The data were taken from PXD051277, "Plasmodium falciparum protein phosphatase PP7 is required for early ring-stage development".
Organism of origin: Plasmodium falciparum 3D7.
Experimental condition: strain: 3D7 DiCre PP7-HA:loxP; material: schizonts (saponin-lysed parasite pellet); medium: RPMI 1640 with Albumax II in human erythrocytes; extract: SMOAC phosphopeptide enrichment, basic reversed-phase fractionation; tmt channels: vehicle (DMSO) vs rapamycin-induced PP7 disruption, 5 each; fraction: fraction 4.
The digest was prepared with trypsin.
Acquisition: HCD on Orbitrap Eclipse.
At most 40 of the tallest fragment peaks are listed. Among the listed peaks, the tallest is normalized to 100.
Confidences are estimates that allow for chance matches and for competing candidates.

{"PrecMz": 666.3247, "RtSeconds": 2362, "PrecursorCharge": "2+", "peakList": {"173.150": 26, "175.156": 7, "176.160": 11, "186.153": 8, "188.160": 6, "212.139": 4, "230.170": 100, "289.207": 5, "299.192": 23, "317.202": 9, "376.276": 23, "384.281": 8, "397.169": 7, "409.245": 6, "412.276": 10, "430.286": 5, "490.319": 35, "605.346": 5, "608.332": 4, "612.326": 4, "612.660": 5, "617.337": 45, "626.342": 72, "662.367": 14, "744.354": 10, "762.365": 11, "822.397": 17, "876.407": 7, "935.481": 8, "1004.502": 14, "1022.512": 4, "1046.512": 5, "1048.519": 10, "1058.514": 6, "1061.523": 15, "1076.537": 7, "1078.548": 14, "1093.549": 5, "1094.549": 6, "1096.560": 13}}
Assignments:
ion	m/z
whole tag	230.170
y1	376.276
b1	397.169
b2-H3PO4	412.276
y2	490.319
y3	605.346
prec-H3PO4(2+)	617.337
y4	662.367
b5-H3PO4	744.354
y5	822.397
y6	935.481
Top candidate: (+229.16)-S(+79.97)IC(+57.02)GDNK(+229.16)
Chance of being right: 99%
PTMs: a TMT 6/10/11-plex tag on the N-terminus, phosphorylation on S1, carbamidomethylation on C3 and a TMT 6/10/11-plex tag on K7
Formula: C46[13C]8H93N12[15N]2O20PS
Theoretical neutral mass: 1330.6358 Da
Backbone bonds with an ion: 6 of 6
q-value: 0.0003
Source protein: Uncharacterized protein (PF3D7_1019100, Q8IJL1)
Residues: 57-63